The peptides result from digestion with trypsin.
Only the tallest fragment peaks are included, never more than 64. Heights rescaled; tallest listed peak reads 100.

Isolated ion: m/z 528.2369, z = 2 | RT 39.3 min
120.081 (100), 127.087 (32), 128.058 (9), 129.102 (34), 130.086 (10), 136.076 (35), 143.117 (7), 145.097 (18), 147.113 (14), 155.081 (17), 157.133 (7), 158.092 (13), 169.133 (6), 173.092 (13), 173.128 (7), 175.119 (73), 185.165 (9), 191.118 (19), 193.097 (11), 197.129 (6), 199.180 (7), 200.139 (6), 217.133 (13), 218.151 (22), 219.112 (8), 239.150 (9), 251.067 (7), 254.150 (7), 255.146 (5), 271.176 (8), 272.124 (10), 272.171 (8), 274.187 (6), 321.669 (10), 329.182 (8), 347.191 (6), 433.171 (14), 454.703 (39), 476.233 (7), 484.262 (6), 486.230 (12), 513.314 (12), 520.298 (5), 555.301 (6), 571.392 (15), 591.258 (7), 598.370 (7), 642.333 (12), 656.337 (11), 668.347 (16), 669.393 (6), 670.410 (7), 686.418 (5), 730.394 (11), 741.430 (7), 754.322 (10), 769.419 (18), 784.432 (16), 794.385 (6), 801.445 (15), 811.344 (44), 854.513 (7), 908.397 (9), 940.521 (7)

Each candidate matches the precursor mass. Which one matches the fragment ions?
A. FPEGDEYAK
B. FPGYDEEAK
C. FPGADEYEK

B, i.e. FPGYDEEAK.

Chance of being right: 0.99
Assigned peaks: 120.08 -> F immonium, 129.10 -> y1-H2O, 130.09 -> y1-NH3, 136.08 -> Y immonium, 147.11 -> y1, 200.14 -> y2-H2O, 217.13 -> a2, 218.15 -> y2, 329.18 -> y3-H2O, 347.19 -> y3, 433.17 -> int. PGYD, 454.70 -> y8 2+, 476.23 -> y4, 591.26 -> y5, 754.32 -> y6, 811.34 -> y7, 908.40 -> y8
Further peaks fit a co-eluting peptide: VRDDVALLR, charge 2, m/z 528.81; its peaks: 175.12 -> y1, 486.23 -> b4, 571.39 -> y5, 656.34 -> b6, 686.42 -> y6, 769.42 -> b7, 801.45 -> y7